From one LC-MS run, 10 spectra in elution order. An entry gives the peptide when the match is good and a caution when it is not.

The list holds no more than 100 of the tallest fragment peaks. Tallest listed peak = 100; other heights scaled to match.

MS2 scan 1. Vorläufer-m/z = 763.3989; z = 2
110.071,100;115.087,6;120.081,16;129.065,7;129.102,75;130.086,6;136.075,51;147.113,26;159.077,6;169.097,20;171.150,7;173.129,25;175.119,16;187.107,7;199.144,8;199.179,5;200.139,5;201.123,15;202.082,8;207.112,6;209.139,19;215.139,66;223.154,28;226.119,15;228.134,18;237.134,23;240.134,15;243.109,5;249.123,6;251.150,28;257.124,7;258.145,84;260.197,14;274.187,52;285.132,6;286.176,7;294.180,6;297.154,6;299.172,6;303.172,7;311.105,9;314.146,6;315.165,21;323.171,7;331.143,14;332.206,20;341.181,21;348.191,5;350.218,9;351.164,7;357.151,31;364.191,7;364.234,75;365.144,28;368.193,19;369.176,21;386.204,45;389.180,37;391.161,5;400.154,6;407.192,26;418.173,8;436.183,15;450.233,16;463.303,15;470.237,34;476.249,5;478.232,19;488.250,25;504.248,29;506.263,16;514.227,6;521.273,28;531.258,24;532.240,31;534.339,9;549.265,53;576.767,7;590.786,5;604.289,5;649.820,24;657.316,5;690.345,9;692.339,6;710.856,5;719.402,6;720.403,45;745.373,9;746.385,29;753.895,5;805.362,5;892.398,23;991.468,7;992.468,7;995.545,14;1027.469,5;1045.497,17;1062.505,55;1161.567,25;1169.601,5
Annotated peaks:
- 110.071: immonium H
- 175.119: y1
- 199.179: a2
- 240.134: internal-AVS-H2O
- 258.145: internal-AVS
- 274.187: y2
- 350.218: internal-LHV
- 364.234: b3
- 463.303: b4
- 504.248: y4
- 534.339: b5
- 649.820: y12^2
- 690.345: y6
- 753.895: p-H2O^2
- 805.362: y7
- 892.398: y8
- 991.468: y9
- 992.468: y9 isotope
- 1062.505: y10
- 1161.567: y11
ID: LLHVAVSDVSDDVR via the M+1 peak
Confidence in the match: 90%
Formula: C65H109N19O23
Calculated monoisotopic mass: 1523.7944 Da
Precursor neutral mass: 1524.783 Da (M+1 peak)

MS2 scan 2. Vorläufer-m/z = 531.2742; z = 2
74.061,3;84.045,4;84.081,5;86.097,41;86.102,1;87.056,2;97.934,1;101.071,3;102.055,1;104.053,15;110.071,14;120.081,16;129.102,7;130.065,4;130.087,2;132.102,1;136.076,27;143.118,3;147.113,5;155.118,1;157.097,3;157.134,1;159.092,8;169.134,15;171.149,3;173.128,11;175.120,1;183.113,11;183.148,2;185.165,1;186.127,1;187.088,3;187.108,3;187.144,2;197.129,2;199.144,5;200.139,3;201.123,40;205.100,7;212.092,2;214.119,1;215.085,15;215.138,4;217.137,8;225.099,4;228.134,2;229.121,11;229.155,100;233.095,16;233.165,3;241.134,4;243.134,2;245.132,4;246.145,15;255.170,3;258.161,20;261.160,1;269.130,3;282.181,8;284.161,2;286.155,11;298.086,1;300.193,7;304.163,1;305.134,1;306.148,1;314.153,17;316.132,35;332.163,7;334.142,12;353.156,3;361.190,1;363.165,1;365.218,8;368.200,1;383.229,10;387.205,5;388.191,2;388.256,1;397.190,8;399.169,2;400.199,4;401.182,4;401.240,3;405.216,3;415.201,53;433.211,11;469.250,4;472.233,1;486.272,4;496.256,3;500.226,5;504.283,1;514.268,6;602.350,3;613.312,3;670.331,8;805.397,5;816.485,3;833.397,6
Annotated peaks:
- 84.045: immonium Q-NH3
- 86.097: immonium L/I
- 101.071: immonium Q
- 110.071: immonium H
- 120.081: immonium F
- 132.102: y1
- 136.076: immonium Y
- 225.099: b2
- 229.155: y2
- 353.156: b3
- 363.165: internal-SQF
- 472.233: a4
- 500.226: b4
- 613.312: b5
- 670.331: b6
- 805.397: a7
- 833.397: b7
ID: HSQFIGYPL
Confidence in the match: 98%
Formula: C51H72N12O13
Calculated monoisotopic mass: 1060.5342 Da
Precursor neutral mass: 1060.534 Da
Cleavage: one end was not made by the enzyme

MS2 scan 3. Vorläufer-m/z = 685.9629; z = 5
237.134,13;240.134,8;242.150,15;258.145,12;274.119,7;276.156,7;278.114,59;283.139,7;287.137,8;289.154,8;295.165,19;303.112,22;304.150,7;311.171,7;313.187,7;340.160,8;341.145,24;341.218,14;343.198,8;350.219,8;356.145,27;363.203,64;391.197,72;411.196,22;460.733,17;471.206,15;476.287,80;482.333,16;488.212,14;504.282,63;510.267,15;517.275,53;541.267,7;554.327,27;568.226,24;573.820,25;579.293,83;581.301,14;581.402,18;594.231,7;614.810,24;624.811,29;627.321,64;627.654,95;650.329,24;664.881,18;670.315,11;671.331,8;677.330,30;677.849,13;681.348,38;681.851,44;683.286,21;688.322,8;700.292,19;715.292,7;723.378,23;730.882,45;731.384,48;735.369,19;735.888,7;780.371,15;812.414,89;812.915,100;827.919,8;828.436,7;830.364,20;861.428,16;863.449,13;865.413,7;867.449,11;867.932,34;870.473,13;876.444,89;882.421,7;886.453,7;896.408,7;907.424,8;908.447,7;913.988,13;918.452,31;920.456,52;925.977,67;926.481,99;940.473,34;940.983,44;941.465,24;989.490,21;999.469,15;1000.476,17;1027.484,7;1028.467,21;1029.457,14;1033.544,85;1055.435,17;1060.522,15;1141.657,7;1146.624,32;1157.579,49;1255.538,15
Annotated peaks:
- 240.134: internal-AAP
- 242.150: internal-AVA
- 258.145: y2-H2O
- 276.156: y2
- 283.139: internal-GAPG
- 287.137: internal-SAGA
- 311.171: internal-AAAP
- 313.187: b3
- 340.160: internal-PGAGG
- 411.196: internal-PGAGGA
- 460.733: b9^2
- 517.275: b10^2
- 573.820: b11^2
- 579.293: y12^2
- 614.810: y13^2
- 627.321: y22^3
- 627.654: y22^3 isotope
- 650.329: y14^2
- 677.330: y15-NH3^2
- 827.919: y19^2
- 861.428: y8
- 863.449: y20^2
- 918.452: y9
- 920.456: b9
- 940.473: y22^2
- 940.983: y22^2 isotope
- 989.490: y10
- 1033.544: b10
- 1060.522: y11
- 1146.624: b11
- 1157.579: y12
ID: ALQGHNIADLILSAGAPGAGGAVAAAPAAGGEAKAEEK via the M+1 peak
Confidence in the match: 90%
Formula: C147H242N44O50
Calculated monoisotopic mass: 3423.7746 Da
Precursor neutral mass: 3424.778 Da (M+1 peak)

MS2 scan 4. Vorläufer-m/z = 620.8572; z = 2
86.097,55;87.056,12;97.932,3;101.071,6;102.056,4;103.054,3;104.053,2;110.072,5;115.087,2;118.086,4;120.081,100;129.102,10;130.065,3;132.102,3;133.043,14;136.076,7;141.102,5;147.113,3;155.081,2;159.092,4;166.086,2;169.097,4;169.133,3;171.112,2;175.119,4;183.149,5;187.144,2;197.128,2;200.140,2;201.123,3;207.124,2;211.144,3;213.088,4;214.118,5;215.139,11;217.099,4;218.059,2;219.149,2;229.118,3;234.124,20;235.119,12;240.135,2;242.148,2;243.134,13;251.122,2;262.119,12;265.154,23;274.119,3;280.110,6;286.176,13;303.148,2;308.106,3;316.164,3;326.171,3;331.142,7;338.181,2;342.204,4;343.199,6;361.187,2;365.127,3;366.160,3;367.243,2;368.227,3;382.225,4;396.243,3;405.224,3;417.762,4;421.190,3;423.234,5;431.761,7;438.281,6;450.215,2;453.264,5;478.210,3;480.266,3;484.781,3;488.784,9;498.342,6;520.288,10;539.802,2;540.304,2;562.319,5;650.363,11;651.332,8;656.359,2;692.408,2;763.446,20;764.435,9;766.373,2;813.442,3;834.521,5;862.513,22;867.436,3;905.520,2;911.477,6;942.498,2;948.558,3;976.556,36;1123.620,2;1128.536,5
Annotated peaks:
- 86.097: immonium L/I
- 87.056: immonium N
- 118.086: y1
- 120.081: immonium F
- 141.102: a2
- 169.097: b2
- 183.149: internal-PI-CO
- 201.123: internal-DL-CO
- 211.144: internal-PI
- 213.088: internal-PD
- 214.118: internal-VN
- 229.118: internal-DL
- 234.124: internal-NF-CO
- 262.119: internal-NF
- 265.154: y2
- 326.171: internal-PDL
- 361.187: y3-H2O
- 367.243: internal-PIR
- 382.225: b7^2
- 431.761: b8^2
- 438.281: b4
- 480.266: y8^2
- 488.784: b9^2
- 562.319: b10^2
- 650.363: b6
- 692.408: internal-PIRPDL
- 763.446: b7
- 834.521: a8
- 862.513: b8
- 942.498: y8-NH3
- 948.558: a9
- 976.556: b9
- 1123.620: b10
ID: APIRPDLVNFV
Confidence in the match: 99%
Formula: C58H93N15O15
Calculated monoisotopic mass: 1239.6976 Da
Precursor neutral mass: 1239.700 Da
Cleavage: one end was not made by the enzyme

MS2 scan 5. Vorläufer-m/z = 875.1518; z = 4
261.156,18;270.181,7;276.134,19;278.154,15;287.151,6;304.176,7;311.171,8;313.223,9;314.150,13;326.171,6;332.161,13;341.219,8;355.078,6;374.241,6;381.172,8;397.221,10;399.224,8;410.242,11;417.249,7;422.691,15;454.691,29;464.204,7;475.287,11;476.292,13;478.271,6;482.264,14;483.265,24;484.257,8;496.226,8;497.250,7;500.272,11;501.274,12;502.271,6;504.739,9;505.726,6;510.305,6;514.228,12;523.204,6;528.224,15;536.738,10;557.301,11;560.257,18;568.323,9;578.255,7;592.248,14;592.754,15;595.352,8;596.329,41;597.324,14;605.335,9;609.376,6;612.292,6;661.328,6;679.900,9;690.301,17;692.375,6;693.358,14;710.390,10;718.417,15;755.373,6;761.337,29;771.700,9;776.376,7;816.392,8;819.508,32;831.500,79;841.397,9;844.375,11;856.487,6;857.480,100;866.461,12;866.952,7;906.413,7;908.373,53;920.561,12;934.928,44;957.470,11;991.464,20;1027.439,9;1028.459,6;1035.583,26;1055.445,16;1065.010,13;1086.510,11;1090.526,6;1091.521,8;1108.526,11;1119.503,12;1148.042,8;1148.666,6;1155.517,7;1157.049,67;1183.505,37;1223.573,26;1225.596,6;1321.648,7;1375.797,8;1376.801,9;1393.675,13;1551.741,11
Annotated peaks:
- 278.154: y2
- 287.151: b2-NH3
- 304.176: b2
- 314.150: internal-PSF-H2O
- 332.161: internal-PSF
- 381.172: b6^2
- 454.691: b7^2
- 464.204: b3
- 478.271: y4
- 528.224: b8^2
- 592.248: b9^2
- 592.754: b9^2 isotope
- 612.292: y10^2
- 690.301: b5
- 755.373: y6
- 761.337: b6
- 771.700: y21^3
- 776.376: y14^2
- 844.375: b7-CH4SO
- 906.413: y16^2
- 908.373: b7
- 934.928: y17^2
- 957.470: y8
- 991.464: y18^2
- 1055.445: b8
- 1065.010: y19^2
- 1086.510: y9
- 1108.526: y20^2
- 1119.503: b9-CH4SO
- 1148.042: y21-H2O^2
- 1157.049: y21^2
- 1183.505: b9
- 1223.573: y10
- 1393.675: y12
- 1551.741: y14
ID: FRC[+57.0215]PEAM[+15.9949]FQPSFLGMESAGIHETTYNSIMK via the M+2 peak
Confidence in the match: 99%
Formula: C153H231N39O47S4
Calculated monoisotopic mass: 3494.5767 Da
Precursor neutral mass: 3496.578 Da (M+2 peak)

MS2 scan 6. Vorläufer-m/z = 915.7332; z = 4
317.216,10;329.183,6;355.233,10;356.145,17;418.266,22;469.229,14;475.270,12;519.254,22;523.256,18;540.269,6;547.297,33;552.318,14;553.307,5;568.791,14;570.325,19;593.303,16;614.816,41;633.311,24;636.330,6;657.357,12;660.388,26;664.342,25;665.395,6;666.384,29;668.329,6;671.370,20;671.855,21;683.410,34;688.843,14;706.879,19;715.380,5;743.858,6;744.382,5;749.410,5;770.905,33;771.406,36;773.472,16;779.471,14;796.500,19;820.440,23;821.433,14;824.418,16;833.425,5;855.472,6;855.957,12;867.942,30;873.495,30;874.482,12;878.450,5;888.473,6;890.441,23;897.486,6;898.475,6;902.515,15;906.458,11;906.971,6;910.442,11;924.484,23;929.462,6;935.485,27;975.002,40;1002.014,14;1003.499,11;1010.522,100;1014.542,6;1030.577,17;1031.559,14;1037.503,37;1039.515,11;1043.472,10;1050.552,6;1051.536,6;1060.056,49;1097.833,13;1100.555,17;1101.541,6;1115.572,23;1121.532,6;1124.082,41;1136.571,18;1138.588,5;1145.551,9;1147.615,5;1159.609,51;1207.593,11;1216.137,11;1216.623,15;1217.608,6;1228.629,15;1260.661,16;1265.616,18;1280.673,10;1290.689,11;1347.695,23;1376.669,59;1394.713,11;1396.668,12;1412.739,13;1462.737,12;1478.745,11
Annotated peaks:
- 356.145: internal-PEE
- 469.229: internal-PEEI
- 475.270: b4
- 523.256: y5
- 540.269: internal-PEEIA
- 547.297: b15^3
- 614.816: b11^2
- 636.330: y6
- 668.329: internal-PEEIAQ
- 671.370: b12^2
- 706.879: b13^2
- 749.410: y7
- 770.905: b14^2
- 771.406: b14^2 isotope
- 820.440: b15^2
- 824.418: y16^2
- 855.472: b8-H2O
- 855.957: b16^2
- 867.942: y17^2
- 873.495: b8
- 878.450: y8
- 897.486: b17-H2O^2
- 924.484: y18^2
- 929.462: y27^3
- 935.485: y9
- 975.002: y19^2
- 1002.014: y20-NH3^2
- 1010.522: y20^2
- 1030.577: y10-H2O
- 1031.559: y10-NH3
- 1051.536: y21-NH3^2
- 1060.056: y21^2
- 1115.572: y22-NH3^2
- 1124.082: y22^2
- 1159.609: y23^2
- 1216.137: y24^2
- 1228.629: b11
- 1280.673: y25^2
- 1290.689: y12
- 1394.713: b13-H2O
- 1412.739: b13
- 1462.737: y14
ID: KMSKPVTTPEEIAQVATISANGDKNIGELISSAMK via the M+1 peak
Confidence in the match: 99%
Formula: C156H268N42O54S2
Calculated monoisotopic mass: 3657.8957 Da
Precursor neutral mass: 3658.904 Da (M+1 peak)

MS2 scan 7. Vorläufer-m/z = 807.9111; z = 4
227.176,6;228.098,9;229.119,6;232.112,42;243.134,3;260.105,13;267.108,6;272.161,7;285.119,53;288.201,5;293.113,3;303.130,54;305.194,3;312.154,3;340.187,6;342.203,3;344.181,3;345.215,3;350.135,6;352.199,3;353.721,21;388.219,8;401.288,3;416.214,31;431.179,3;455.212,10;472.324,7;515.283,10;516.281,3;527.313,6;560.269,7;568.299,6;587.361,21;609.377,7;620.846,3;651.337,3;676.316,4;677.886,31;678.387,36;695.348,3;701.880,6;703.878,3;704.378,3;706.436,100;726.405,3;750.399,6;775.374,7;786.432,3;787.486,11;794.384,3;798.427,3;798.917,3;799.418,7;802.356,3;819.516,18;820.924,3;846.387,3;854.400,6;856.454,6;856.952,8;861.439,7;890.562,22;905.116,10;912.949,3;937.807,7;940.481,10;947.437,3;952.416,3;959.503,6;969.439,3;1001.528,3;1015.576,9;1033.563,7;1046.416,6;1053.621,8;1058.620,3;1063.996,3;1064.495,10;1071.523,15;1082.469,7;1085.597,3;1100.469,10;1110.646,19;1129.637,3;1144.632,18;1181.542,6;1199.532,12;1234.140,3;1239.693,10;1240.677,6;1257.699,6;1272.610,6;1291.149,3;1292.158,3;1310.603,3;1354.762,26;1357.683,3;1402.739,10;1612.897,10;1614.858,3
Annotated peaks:
- 227.176: internal-IL
- 228.098: b2-H2O
- 272.161: internal-TGI
- 285.119: b3-H2O
- 288.201: y2
- 293.113: internal-YE
- 303.130: b3
- 305.194: y5^2
- 345.215: y6-NH3^2
- 350.135: internal-YEG
- 353.721: y6^2
- 388.219: a4
- 401.288: y3
- 416.214: b4
- 472.324: y4
- 515.283: b5
- 527.313: y9^2
- 560.269: internal-PIYEG
- 609.377: y5
- 701.880: y12^2
- 706.436: y6
- 798.427: y14-NH3^2
- 819.516: y7
- 890.562: y8
- 1053.621: y9
- 1110.646: y10
- 1239.693: y11
- 1310.603: b25^2
- 1357.683: y25^2
- 1402.739: y12
- 1612.897: y14
ID: [+43.0058]-TTGIVM[+15.9949]DSGDGVSHTVPIYEGYALPHAILR
Confidence in the match: 85%
Formula: C142H222N38O46S
Calculated monoisotopic mass: 3227.5921 Da
Precursor neutral mass: 3227.615 Da

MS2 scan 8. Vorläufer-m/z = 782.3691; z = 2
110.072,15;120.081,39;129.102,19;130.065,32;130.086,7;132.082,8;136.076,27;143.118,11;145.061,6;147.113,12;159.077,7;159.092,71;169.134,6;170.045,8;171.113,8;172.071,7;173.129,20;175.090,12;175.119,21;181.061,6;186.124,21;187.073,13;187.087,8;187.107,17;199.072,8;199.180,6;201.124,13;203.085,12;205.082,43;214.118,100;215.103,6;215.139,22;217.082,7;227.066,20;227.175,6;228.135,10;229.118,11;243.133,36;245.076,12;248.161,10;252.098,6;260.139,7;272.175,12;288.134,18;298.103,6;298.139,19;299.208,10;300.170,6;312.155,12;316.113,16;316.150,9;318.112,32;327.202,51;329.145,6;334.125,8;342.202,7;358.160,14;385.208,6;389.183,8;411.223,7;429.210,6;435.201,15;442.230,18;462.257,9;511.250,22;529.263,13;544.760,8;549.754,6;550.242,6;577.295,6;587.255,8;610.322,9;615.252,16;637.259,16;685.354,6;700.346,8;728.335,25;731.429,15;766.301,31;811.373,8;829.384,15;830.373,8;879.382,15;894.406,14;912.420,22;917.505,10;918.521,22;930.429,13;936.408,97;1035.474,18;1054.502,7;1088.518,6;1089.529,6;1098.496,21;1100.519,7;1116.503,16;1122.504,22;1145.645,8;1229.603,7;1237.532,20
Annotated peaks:
- 175.119: y1
- 186.124: a2
- 214.118: b2
- 298.139: internal-LDS-H2O
- 299.208: a3
- 316.150: internal-LDS
- 327.202: b3
- 342.202: internal-ILD
- 435.201: y3
- 442.230: b4
- 511.250: b5-H2O
- 529.263: b5
- 610.322: b6-H2O
- 637.259: y5
- 685.354: b7
- 766.301: y6
- 879.382: y7
- 936.408: y8
- 1035.474: y9
- 1122.504: y10
- 1237.532: y11
ID: [+43.0058]-GILDSVGIESDMER
Confidence in the match: 90%
Formula: C63H106N18O26S
Calculated monoisotopic mass: 1562.7246 Da
Precursor neutral mass: 1562.724 Da

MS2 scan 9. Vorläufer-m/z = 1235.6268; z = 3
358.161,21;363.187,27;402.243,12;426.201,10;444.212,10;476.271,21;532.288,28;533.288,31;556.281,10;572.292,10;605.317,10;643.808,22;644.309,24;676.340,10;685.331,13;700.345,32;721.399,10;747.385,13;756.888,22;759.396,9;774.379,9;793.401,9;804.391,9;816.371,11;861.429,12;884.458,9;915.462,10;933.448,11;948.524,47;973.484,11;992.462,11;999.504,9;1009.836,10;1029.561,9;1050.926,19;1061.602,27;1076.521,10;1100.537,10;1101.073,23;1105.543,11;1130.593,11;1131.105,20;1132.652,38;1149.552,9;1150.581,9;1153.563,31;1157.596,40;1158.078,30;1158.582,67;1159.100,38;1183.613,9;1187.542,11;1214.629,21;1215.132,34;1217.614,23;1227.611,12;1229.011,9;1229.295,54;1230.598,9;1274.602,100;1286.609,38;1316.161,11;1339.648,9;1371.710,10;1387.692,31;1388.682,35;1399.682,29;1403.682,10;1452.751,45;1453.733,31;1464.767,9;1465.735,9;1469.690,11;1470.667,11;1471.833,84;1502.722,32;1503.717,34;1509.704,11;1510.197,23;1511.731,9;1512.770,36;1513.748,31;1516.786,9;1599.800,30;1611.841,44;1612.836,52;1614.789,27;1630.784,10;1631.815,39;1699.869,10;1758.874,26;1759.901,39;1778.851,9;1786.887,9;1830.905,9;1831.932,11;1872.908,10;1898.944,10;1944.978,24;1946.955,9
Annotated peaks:
- 358.161: internal-DEL
- 363.187: y3
- 476.271: y4
- 605.317: y5
- 643.808: b11^2
- 644.309: b11^2 isotope
- 676.340: y6
- 685.331: y13-H2O^2
- 700.345: b12^2
- 747.385: y7
- 756.888: b13^2
- 861.429: y8
- 915.462: b16^2
- 992.462: y9
- 1158.078: b20^2
- 1158.582: b20^2 isotope
- 1187.542: b10
- 1214.629: b21^2
- 1215.132: b21^2 isotope
- 1274.602: y12
- 1286.609: b11
- 1387.692: y13
- 1399.682: b12
- 1502.722: y14
- 1503.717: y14 isotope
- 1512.770: b13
- 1513.748: b27^2
- 1611.841: b14
- 1612.836: b14 isotope
- 1630.784: y15
- 1758.874: y16
- 1872.908: y17
ID: MLNEDELRDAVLLVFANKQDLPNAMNAAEITDK via the M+3 peak
Confidence in the match: 90%
Runners-up: MLNEDELRDAVLLVFAN[+0.9840]KQDLPNAMNAAEITDK via the M+2 peak (5%)
Formula: C159H261N43O54S2
Calculated monoisotopic mass: 3700.8440 Da
Precursor neutral mass: 3703.859 Da (M+3 peak)

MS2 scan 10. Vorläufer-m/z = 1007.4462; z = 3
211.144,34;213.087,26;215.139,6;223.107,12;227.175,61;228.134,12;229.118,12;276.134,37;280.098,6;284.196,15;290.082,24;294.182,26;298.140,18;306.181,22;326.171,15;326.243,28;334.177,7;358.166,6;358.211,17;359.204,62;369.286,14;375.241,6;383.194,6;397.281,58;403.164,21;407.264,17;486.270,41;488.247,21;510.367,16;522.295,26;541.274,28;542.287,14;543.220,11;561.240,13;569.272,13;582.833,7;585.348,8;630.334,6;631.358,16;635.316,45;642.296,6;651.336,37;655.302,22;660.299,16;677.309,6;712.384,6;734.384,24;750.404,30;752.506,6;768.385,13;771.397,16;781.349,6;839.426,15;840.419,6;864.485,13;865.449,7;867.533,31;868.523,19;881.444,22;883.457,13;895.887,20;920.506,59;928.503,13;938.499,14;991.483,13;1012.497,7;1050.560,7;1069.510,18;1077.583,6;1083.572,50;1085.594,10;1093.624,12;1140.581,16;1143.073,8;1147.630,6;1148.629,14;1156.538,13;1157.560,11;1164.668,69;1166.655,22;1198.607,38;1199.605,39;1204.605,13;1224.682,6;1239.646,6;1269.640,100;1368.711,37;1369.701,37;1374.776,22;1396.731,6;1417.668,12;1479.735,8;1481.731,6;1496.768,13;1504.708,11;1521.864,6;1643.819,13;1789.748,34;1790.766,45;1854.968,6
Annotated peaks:
- 290.082: b2
- 359.204: y3
- 403.164: b3
- 488.247: y4
- 543.220: b5-H2O
- 561.240: b5
- 635.316: y5
- 642.296: b6-H2O
- 660.299: b6
- 734.384: y6
- 881.444: y7
- 895.887: y15^2
- 1012.497: y8
- 1069.510: y9
- 1156.538: y10
- 1790.766: y15
ID: C[+57.0215]ELSAVPDIGWPDC[+57.0215]FN[+0.9840]SGMFVFEPSR via the M+2 peak
Confidence in the match: 75%
Runners-up: C[+57.0215]ELSAVPDIGWPDC[+57.0215]FNSGMFVFEPSR via the M+3 peak (15%)
Precursor neutral mass: 3019.317 Da (M+2 peak)

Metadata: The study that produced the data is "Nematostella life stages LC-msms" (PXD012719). Organism(s): Nematostella vectensis. Proteins were proteolysed with trypsin. Tandem mass spectra were obtained on Q Exactive by means of HCD fragmentation.